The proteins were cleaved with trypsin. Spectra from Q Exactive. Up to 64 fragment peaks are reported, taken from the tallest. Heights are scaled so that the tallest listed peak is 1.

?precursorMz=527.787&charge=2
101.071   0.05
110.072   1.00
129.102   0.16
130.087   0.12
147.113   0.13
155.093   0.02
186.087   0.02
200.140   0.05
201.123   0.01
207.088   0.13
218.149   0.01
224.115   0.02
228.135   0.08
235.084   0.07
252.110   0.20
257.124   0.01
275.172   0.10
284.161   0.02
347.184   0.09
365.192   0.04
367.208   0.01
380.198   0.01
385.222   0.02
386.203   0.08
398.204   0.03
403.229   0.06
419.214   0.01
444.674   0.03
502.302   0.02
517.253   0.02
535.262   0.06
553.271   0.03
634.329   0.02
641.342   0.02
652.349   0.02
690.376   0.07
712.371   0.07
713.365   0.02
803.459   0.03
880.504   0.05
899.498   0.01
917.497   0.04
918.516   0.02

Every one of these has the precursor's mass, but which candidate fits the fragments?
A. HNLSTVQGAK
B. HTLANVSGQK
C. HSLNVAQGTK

A

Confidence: 0.99
Matched peaks:
| m/z | ion |
|---|---|
| 101.07 | imm(Q) |
| 110.07 | imm(H) |
| 129.10 | y1-18 |
| 130.09 | y1-17 |
| 147.11 | y1 |
| 186.09 | internal-QG |
| 200.14 | y2-18 |
| 201.12 | y2-17 |
| 218.15 | y2 |
| 224.12 | a2 |
| 228.14 | internal-NL |
| 235.08 | b2-17 |
| 252.11 | b2 |
| 257.12 | internal-QGA |
| 275.17 | y3 |
| 347.18 | b3-18 |
| 365.19 | b3 |
| 386.20 | y4-17 |
| 403.23 | y4 |
| 419.21 | b8^2+ |
| 502.30 | y5 |
| 535.26 | b5-18 |
| 553.27 | b5 |
| 634.33 | b6-18 |
| 690.38 | y7 |
| 803.46 | y8 |
| 899.50 | y9-18 |
| 917.50 | y9 |